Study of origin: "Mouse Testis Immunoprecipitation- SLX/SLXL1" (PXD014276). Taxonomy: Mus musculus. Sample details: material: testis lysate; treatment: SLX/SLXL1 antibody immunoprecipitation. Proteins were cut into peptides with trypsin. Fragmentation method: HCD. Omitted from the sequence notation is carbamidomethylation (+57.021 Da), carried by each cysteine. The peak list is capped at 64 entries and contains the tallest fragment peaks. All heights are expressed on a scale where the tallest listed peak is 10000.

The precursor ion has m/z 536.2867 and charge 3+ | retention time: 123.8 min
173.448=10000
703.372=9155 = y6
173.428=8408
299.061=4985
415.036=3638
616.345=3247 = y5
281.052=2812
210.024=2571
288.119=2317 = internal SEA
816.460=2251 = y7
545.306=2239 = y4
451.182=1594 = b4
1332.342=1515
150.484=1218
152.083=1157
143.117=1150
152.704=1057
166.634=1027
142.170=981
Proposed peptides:
#1 YSEAVQLLSAELQR, good, 90%
Mods: none
Elemental formula: C70H115N19O24
Intensity explained: 34%
Bond coverage: 5 of 13
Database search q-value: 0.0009